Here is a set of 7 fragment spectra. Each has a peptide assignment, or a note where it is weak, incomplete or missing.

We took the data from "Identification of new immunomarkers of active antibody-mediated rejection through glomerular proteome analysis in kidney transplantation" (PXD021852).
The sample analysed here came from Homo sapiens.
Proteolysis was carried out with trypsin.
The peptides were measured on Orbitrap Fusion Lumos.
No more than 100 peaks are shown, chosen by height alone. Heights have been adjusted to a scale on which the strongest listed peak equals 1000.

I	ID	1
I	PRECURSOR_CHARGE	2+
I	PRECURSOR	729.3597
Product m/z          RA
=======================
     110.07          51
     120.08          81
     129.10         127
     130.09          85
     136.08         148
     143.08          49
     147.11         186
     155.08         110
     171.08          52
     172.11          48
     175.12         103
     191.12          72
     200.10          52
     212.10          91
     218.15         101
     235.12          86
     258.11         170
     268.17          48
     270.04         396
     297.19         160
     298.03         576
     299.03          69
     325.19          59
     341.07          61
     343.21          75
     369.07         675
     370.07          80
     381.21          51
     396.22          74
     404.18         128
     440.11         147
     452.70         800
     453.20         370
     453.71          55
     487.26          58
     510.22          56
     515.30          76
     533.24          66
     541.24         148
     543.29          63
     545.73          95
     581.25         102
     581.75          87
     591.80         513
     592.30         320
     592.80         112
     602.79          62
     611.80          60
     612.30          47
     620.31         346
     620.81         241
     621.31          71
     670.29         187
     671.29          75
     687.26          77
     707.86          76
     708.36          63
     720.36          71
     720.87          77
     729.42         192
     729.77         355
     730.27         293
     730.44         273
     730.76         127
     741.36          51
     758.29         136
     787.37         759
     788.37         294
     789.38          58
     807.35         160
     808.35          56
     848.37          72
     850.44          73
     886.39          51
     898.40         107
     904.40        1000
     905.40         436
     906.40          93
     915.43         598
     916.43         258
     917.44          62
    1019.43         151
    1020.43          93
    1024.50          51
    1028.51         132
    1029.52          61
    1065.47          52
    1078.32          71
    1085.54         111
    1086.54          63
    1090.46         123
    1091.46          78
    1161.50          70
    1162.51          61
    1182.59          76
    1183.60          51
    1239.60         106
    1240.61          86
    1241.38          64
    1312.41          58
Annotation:
175.12 → y1 +R
343.21 → y3 +PA
487.26 → y5 +GS
787.37 → y9
915.43 → y10 +Q
1028.51 → y11 +L
1085.54 → y12 +G
1182.59 → y13 +P
591.80 → y13 2+
1239.60 → y14 +G
620.31 → y14 2+
543.29 → b6
898.40 → y10-NH3
611.80 → y14-NH3 2+
191.12 → a2
515.30 → a6
720.36 → p-H2O 2+
212.10 → internal GPG
268.17 → internal PGL
325.19 → internal GPGL
396.22 → internal PGLQ
120.08 → Imm-F
592.30 → y13 2+ isotope
592.80 → y13 2+ 2nd isotope
612.30 → y14-NH3 2+ isotope
620.81 → y14 2+ isotope
621.31 → y14 2+ 2nd isotope
720.87 → p-H2O 2+ isotope
788.37 → y9 isotope
789.38 → y9 2nd isotope
916.43 → y10 isotope
917.44 → y10 2nd isotope
1029.52 → y11 isotope
1086.54 → y12 isotope
1183.60 → y13 isotope
1240.61 → y14 isotope
Matches:
1. AFGPGLQGGS[Formyl]AGSPAR (prob. 0.80)

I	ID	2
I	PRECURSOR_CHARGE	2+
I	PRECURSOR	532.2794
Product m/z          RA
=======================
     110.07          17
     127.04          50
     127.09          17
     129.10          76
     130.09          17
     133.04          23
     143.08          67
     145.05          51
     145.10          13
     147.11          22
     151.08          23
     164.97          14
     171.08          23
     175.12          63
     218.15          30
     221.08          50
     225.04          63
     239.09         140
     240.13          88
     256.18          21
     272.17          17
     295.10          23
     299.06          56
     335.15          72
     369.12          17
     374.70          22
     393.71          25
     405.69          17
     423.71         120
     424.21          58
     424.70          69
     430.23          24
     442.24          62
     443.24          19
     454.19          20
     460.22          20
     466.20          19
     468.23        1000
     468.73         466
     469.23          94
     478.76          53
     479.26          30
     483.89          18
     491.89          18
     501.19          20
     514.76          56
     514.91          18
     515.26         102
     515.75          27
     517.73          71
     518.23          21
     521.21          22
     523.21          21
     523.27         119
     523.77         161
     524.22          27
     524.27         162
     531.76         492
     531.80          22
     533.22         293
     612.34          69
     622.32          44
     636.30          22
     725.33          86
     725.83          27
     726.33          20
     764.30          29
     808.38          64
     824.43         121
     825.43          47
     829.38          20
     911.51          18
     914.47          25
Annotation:
147.11 → y1 +K
218.15 → y2 +A
622.32 → y6
808.38 → y8 +GE
256.18 → b2 +VR
442.24 → b4 +GE
612.34 → b6 +VA
423.71 → b8 2+ +PD[Cation:Na]
129.10 → y1-H2O
130.09 → y1-NH3
829.38 → b8-NH3
523.27 → p-H2O 2+
424.21 → b8 2+ isotope
Matches:
1. VRGEVAPDAK with a sodium ion in place of a proton (+21.982 Da); the site is not settled (prob. 0.90)

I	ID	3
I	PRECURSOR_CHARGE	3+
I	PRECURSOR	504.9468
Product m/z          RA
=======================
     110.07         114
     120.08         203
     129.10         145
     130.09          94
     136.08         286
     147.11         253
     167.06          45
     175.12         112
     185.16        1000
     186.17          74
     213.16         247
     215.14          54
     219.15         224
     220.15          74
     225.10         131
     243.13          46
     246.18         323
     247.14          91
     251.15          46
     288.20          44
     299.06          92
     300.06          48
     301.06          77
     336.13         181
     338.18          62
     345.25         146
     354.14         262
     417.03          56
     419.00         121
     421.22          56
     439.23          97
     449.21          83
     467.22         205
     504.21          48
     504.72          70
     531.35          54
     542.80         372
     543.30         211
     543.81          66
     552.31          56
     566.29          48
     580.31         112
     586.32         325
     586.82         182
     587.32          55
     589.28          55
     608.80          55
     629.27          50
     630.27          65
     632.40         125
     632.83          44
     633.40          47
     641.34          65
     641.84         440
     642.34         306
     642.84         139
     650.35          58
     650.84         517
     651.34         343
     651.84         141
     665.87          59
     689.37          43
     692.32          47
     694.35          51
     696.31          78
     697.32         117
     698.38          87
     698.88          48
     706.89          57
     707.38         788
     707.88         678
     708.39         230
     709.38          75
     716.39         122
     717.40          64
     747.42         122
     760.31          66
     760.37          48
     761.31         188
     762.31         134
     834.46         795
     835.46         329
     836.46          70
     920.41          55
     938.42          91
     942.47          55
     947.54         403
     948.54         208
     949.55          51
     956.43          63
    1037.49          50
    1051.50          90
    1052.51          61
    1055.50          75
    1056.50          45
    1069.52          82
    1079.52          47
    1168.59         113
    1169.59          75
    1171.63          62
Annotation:
147.11 → y1 +K
246.18 → y2 +V
345.25 → y3 +V
531.35 → y5 +SV
632.40 → y6 +T
747.42 → y7 +D
834.46 → y8 +S
947.54 → y9 +I
542.80 → y10 2+ +H
1171.63 → y11 +S
586.32 → y11 2+
650.84 → y12 2+ +Q[Deamidated]
707.38 → y13 2+ +L
213.16 → b2 +VL
566.29 → b5 +Q[Deamidated]SH
1069.52 → b10
1168.59 → b11 +V
129.10 → y1-H2O
130.09 → y1-NH3
641.84 → y12-H2O 2+
698.38 → y13-H2O 2+
1051.50 → b10-H2O
185.16 → a2
215.14 → internal LQ[Deamidated]-CO
225.10 → internal SH
243.13 → internal LQ[Deamidated]
251.15 → internal HI
336.13 → internal Q[Deamidated]SH-H2O
338.18 → internal SHI
354.14 → internal Q[Deamidated]SH
467.22 → internal LQ[Deamidated]SH
110.07 → Imm-H
186.17 → a2 isotope
543.30 → y10 2+ isotope
543.81 → y10 2+ 2nd isotope
586.82 → y11 2+ isotope
587.32 → y11 2+ 2nd isotope
633.40 → y6 isotope
642.34 → y12-H2O 2+ isotope
642.84 → y12-H2O 2+ 2nd isotope
651.34 → y12 2+ isotope
651.84 → y12 2+ 2nd isotope
698.88 → y13-H2O 2+ isotope
707.88 → y13 2+ isotope
708.39 → y13 2+ 2nd isotope
835.46 → y8 isotope
836.46 → y8 2nd isotope
948.54 → y9 isotope
949.55 → y9 2nd isotope
1052.51 → b10-H2O isotope
1169.59 → b11 isotope
Matches:
1. VLQ[Deamidated]SHISDTSVVVK (prob. 0.99)
PTMs: deamidation on Q3
Elemental formula: C66H113N17O23
Calculated mass: 1511.8195 Da
Bond coverage: 13 of 13
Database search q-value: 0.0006

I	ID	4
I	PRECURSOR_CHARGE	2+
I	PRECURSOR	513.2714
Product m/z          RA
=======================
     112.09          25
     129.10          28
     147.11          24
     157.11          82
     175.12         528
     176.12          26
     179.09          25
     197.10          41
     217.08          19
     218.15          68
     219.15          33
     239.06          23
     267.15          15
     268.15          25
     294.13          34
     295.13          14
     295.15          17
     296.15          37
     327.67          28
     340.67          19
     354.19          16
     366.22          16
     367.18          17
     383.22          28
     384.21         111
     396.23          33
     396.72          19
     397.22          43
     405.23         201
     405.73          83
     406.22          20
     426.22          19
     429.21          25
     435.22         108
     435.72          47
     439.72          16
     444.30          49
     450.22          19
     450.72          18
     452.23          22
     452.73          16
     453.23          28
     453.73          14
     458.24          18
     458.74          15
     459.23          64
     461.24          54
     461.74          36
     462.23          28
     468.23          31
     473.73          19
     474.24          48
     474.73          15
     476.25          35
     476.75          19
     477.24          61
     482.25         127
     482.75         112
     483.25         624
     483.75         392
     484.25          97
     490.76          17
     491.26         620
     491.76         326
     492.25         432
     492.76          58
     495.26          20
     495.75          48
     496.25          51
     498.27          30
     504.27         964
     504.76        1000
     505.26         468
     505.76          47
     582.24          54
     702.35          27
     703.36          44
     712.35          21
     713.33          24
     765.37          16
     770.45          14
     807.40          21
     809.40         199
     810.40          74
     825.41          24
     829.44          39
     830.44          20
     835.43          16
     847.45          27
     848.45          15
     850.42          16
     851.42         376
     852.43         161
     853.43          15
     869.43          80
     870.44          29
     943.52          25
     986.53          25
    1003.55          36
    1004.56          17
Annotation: none made
Matches: no confident match

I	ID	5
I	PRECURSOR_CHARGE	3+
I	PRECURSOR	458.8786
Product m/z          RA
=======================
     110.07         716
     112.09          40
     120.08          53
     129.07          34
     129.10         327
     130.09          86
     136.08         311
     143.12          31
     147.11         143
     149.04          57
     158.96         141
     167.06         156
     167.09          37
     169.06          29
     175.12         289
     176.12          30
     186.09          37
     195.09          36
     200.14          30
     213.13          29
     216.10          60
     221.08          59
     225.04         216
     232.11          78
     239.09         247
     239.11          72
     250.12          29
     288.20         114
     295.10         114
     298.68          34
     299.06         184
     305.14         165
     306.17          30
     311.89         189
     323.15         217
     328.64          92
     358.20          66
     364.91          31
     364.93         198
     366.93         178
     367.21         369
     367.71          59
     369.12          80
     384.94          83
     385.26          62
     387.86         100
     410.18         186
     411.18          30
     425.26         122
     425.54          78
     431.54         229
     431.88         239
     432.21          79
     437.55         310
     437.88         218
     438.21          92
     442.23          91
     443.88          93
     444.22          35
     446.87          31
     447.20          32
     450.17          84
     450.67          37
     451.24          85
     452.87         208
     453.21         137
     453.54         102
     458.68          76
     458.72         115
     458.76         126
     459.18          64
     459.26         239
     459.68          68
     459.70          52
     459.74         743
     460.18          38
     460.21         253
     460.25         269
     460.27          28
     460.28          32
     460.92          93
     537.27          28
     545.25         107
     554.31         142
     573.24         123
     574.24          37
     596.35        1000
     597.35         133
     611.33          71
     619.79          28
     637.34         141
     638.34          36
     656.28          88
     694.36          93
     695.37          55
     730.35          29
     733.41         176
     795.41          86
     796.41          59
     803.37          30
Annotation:
175.12 → y1 +R
288.20 → y2 +I
425.26 → y3 +H
213.13 → y3 2+
554.31 → y4 +E
410.18 → b3 +H[Carbamidomethyl]TN
573.24 → b4 +Y
637.34 → y5-CH4SO
656.28 → b5-H2O
328.64 → b5-H2O 2+
167.09 → a1
545.25 → a4
437.55 → p-CH4SO 3+
452.87 → p-H2O 3+
110.07 → Imm-H
112.09 → Imm-R-NH3
136.08 → Imm-Y
176.12 → y1 isotope
411.18 → b3 isotope
437.88 → p-CH4SO 3+ isotope
438.21 → p-CH4SO 3+ 2nd isotope
453.21 → p-H2O 3+ isotope
453.54 → p-H2O 3+ 2nd isotope
574.24 → b4 isotope
638.34 → y5-CH4SO isotope
Matches:
1. H[Carbamidomethyl]TNYTM[Oxidation]EHIR (prob. 0.35)
2. [Carbamidomethyl]-HTNYTM[Oxidation]EHIR (prob. 0.15)

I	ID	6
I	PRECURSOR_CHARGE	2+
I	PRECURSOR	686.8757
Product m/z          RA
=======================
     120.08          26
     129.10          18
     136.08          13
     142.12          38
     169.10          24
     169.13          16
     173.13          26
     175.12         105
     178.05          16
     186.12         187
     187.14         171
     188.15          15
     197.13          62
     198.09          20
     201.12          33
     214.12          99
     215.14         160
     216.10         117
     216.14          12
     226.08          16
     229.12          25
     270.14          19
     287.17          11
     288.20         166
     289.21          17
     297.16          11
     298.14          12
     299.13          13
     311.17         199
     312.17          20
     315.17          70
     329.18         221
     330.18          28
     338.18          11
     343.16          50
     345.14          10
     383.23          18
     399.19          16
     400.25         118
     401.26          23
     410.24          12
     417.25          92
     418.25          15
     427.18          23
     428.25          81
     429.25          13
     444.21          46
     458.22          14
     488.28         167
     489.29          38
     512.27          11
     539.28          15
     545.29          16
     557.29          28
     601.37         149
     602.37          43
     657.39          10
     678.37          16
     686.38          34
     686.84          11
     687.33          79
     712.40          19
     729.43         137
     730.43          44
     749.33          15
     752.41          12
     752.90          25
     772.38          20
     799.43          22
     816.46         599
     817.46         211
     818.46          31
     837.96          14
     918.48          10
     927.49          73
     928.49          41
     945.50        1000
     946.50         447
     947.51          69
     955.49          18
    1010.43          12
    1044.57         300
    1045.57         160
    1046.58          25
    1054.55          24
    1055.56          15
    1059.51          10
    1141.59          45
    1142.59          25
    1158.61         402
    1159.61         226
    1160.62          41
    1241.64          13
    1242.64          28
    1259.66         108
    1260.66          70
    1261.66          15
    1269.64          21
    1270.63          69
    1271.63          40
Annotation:
175.12 → y1 +R
288.20 → y2 +I
417.25 → y3 +E
488.28 → y4 +A
601.37 → y5 +L
729.43 → y6 +Q
816.46 → y7 +S
945.50 → y8 +E
1044.57 → y9 +V
1158.61 → y10 +N
1259.66 → y11 +T
215.14 → b2 +IT
329.18 → b3 +N
428.25 → b4 +V
557.29 → b5 +E
772.38 → b7 +SQ
712.40 → y6-NH3
799.43 → y7-NH3
927.49 → y8-H2O
1141.59 → y10-NH3
1241.64 → y11-H2O
1242.64 → y11-NH3
197.13 → b2-H2O
311.17 → b3-H2O
410.24 → b4-H2O
539.28 → b5-H2O
187.14 → a2
400.25 → a4
678.37 → p-NH3 2+
186.12 → internal NV-CO
198.09 → internal TN-H2O
201.12 → internal VE-CO
214.12 → internal NV
216.10 → internal TN
229.12 → internal VE
297.16 → internal TNV-H2O
315.17 → internal TNV
343.16 → internal NVE
345.14 → internal ESQ
444.21 → internal TNVE
458.22 → internal ESQL
188.15 → a2 isotope
216.14 → b2 isotope
289.21 → y2 isotope
312.17 → b3-H2O isotope
330.18 → b3 isotope
401.26 → a4 isotope
418.25 → y3 isotope
429.25 → b4 isotope
489.29 → y4 isotope
602.37 → y5 isotope
730.43 → y6 isotope
817.46 → y7 isotope
818.46 → y7 2nd isotope
928.49 → y8-H2O isotope
946.50 → y8 isotope
947.51 → y8 2nd isotope
1045.57 → y9 isotope
1046.58 → y9 2nd isotope
1142.59 → y10-NH3 isotope
1159.61 → y10 isotope
1160.62 → y10 2nd isotope
1260.66 → y11 isotope
1261.66 → y11 2nd isotope
Matches:
1. ITNVESQLAEIR (prob. 0.99)
PTMs: none
Elemental formula: C58H101N17O21
Calculated mass: 1371.7358 Da
Bond coverage: 11 of 11
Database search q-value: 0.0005
Cleavage: one end was not made by the enzyme

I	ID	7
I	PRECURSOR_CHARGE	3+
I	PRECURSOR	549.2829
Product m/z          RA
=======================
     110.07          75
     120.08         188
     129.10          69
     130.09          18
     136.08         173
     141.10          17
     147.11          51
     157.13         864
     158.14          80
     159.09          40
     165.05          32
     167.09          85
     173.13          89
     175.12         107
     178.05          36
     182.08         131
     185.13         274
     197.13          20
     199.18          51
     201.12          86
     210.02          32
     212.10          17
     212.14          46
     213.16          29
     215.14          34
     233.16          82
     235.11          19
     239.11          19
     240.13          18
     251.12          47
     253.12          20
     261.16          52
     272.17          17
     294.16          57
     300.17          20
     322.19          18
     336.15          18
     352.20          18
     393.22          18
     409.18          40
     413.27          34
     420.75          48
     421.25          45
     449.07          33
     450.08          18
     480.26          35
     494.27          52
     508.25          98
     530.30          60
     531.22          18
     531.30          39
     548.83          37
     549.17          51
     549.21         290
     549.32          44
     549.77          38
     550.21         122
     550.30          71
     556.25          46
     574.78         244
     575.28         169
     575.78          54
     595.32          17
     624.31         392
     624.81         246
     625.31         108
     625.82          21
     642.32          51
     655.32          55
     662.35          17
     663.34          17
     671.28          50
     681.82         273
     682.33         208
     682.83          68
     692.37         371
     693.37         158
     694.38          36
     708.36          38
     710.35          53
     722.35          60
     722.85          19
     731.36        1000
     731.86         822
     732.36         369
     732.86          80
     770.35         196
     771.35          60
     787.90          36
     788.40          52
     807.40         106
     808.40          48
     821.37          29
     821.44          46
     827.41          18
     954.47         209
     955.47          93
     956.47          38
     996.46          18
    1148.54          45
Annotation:
175.12 → y1 +R
322.19 → y2 +F
393.22 → y3 +A
494.27 → y4 +T
595.32 → y5 +T
807.40 → y7 +DP
1148.54 → y9 +H[Carbamidomethyl]F
574.78 → y9 2+
624.31 → y10 2+ +V
681.82 → y11 2+ +D
731.36 → y12 2+ +V
787.90 → y13 2+ +I
185.13 → b2 +AI
692.37 → b6
954.47 → b8 +FD
722.35 → y12-H2O 2+
157.13 → a2
213.16 → internal IV
294.16 → internal VH[Carbamidomethyl]
409.18 → internal DVH[Carbamidomethyl]
508.25 → internal VDVH[Carbamidomethyl]
556.25 → internal DVH[Carbamidomethyl]F
110.07 → Imm-H
120.08 → Imm-F
158.14 → a2 isotope
575.28 → y9 2+ isotope
575.78 → y9 2+ 2nd isotope
624.81 → y10 2+ isotope
625.31 → y10 2+ 2nd isotope
625.82 → y10 2+ 3rd isotope
682.33 → y11 2+ isotope
682.83 → y11 2+ 2nd isotope
693.37 → b6 isotope
694.38 → b6 2nd isotope
722.85 → y12-H2O 2+ isotope
731.86 → y12 2+ isotope
732.36 → y12 2+ 2nd isotope
732.86 → y12 2+ 3rd isotope
788.40 → y13 2+ isotope
808.40 → y7 isotope
955.47 → b8 isotope
956.47 → b8 2nd isotope
Matches:
1. AIVDVH[Carbamidomethyl]FDPTTAFR (prob. 0.75)